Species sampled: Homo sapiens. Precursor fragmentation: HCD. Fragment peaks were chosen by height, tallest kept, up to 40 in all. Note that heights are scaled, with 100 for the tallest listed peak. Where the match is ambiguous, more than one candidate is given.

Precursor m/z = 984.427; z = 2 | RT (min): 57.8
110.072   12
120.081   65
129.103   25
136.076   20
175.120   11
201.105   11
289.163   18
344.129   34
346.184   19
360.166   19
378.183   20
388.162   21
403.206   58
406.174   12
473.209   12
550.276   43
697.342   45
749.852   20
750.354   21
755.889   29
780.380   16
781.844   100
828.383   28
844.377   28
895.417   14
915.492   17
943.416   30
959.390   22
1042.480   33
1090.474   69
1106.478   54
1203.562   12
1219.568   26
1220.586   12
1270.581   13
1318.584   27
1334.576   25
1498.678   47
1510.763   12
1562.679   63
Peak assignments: immonium F at 120.081 | y1 at 175.120 | y3 at 289.163 | y4 at 346.184 | b5-H2O at 388.162 | y5 at 403.206 | b5 at 406.174 | int. PM(ox)DI at 473.209 | y6 at 550.276 | y7 at 697.342 | y14++ at 781.844 | y8 at 828.383 | y9 at 943.416 | y10 at 1090.474 | y11 at 1203.562 | y12 at 1318.584 | y14-CH4SO at 1498.678 | y14 at 1562.679
Matches:
1. GGFGSPM(ox)DIFDMFFGGGGR	0.70
2. GGFGSPMDIFDM(ox)FFGGGGR	0.25
Species: Homo sapiens
Measured neutral mass: 1966.839 Da